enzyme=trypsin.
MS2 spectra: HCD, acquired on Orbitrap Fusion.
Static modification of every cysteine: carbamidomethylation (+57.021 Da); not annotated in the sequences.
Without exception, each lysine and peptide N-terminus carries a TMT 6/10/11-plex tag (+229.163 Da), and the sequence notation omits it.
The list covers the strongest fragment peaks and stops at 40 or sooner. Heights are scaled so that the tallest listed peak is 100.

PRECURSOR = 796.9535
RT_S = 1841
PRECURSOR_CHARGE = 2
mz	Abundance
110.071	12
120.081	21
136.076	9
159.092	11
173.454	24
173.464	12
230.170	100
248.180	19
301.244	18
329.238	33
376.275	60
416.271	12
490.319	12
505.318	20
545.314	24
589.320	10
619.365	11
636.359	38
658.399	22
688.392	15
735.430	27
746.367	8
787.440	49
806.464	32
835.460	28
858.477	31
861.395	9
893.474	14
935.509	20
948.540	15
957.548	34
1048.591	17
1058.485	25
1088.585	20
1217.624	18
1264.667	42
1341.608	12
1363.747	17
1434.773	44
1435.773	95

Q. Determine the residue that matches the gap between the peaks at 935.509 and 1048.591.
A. The match is leucine or isoleucine (L/I): gap 113.082, residue mass 113.084.

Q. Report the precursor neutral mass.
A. 1591.892 Da, i.e. (m/z − 1.00728) × 2.

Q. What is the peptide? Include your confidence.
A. VSELEAVMEK [0.99]

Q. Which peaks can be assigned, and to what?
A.
230.17,cleaved tag
301.24,a1
329.24,b1
376.28,y1
416.27,b2
505.32,y2
545.31,b3
589.32,y8 2+
636.36,y3
658.40,b4
735.43,y4
787.44,b5
806.46,y5
858.48,b6
935.51,y6
957.55,b7
1048.59,y7
1088.59,b8
1217.62,b9
1264.67,y9

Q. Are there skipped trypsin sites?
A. Missed cleavages: none.